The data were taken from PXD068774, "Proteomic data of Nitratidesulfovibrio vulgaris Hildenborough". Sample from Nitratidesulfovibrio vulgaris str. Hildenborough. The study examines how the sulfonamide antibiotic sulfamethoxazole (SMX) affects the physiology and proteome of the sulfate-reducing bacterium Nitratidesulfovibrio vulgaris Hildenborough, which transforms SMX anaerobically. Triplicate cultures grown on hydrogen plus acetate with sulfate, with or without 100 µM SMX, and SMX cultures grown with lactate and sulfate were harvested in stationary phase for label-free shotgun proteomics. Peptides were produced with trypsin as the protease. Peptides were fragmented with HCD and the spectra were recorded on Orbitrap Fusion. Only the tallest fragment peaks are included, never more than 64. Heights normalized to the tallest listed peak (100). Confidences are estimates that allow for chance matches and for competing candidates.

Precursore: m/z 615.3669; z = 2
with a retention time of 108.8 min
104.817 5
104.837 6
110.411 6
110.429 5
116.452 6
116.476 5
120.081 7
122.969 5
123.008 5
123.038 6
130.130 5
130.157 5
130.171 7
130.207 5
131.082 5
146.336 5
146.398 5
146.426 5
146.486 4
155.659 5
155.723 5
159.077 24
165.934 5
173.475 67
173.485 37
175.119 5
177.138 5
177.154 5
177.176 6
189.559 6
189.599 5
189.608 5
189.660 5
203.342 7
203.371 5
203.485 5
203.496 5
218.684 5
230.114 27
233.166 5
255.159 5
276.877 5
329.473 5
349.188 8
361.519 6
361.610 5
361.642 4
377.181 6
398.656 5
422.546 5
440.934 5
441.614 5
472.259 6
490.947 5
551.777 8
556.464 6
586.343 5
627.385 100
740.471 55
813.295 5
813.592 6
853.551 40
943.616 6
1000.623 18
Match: TGAFLLPLLER
Confidence: 99%
Modifications: none | Theoretical neutral mass: 1228.7180 Da | Explained intensity: 45% | From protein: ATP-dependent RNA helicase, DEAD/DEAH box family (DVU_3088, Q726L8) | Position in protein: 88-98 | Observed mass: 1228.719 Da | Stretches of unproven order: T1-G2, P7-E10
Identified fragments: 120.08: imm F | 131.08: a2 | 159.08: b2 | 175.12: y1 | 230.11: b3 | 349.19: a4 | 377.18: b4 | 472.26: b5-H2O | 627.39: y5 | 740.47: y6 | 853.55: y7 | 1000.62: y8